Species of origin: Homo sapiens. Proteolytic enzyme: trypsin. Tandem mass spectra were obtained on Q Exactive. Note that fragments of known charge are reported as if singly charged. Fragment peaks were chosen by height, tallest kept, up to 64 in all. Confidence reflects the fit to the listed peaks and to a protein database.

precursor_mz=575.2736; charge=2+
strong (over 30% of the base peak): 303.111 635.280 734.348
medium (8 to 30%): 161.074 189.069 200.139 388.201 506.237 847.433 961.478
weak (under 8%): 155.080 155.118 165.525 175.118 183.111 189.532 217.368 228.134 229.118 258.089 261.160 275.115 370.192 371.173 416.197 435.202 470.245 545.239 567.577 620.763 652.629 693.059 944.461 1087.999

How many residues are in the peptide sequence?
Its length is 10 residues.

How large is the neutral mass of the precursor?
The expression (m/z − 1.00728) × 2 evaluates to 1148.533 Da.

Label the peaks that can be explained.
161.074: a2
175.118: y1
189.069: b2
200.139: internal NI-CO
228.134: internal NI
229.118: internal VE
275.115: a3
303.111: b3
388.201: a4
416.197: b4
435.202: y3
506.237: y4
635.280: y5
734.348: y6
847.433: y7
961.478: y8

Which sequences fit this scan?
GMNIVEAMER
Reliability: 0.99

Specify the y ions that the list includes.
y1, y3, y4, y5, y6, y7 and y8.

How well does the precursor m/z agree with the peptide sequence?
By calculation the m/z is 575.2732, which means an error of +0.7 ppm.

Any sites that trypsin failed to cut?
Missed sites: 0.